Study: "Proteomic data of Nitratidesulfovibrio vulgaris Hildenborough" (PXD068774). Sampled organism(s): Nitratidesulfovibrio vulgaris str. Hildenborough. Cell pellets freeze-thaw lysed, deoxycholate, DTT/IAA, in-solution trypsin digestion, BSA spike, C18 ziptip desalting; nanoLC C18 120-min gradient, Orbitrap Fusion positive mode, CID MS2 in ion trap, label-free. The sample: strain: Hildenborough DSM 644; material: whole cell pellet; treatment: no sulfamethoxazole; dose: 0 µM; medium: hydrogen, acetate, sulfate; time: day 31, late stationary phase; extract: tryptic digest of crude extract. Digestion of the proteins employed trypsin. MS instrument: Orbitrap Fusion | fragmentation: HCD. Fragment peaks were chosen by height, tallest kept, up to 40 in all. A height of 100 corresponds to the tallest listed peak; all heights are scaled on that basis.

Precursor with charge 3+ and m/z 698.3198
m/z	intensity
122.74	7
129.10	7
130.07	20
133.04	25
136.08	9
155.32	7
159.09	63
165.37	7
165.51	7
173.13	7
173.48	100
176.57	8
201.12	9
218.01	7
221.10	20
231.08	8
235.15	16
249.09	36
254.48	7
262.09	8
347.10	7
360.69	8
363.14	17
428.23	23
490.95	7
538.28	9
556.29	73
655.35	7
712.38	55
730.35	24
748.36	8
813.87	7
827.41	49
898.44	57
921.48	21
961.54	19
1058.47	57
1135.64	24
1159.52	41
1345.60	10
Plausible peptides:
- M[Oxidation]TTVEGLWTC[Carbamidomethyl]ADGVGASGHK (secure, 99%)
Modified residues: oxidation on M1 and carbamidomethylation on C10
Molecular formula: C87H137N25O31S2
Precursor error: +1.0 ppm
Intensity explained: 68%
Backbone bonds with an ion: 10 of 19
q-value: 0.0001
Source protein: Adenylyl-sulphate reductase, alpha subunit (aprA, Q72DT2)
Location: 451-470
Protein's organism: Nitratidesulfovibrio vulgaris
Precursor neutral mass: 2091.938 Da
What each peak is:
y4	428.23
y6	556.29
y7	655.35
y8	712.38
y9	827.41
y10	898.44
y11	1058.47
y12	1159.52
y13	1345.60
b2	249.09
b7	748.36
y1-H2O	129.10
y6-H2O	538.28
y16-H2O^2	813.87
b2-H2O	231.08
b7-H2O	730.35
a2	221.10
internal TV-CO	173.13
internal TV	201.12
internal TC[Carbamidomethyl]	262.09
internal C[Carbamidomethyl]AD	347.10
imm. C(cam)	133.04
imm. W	159.09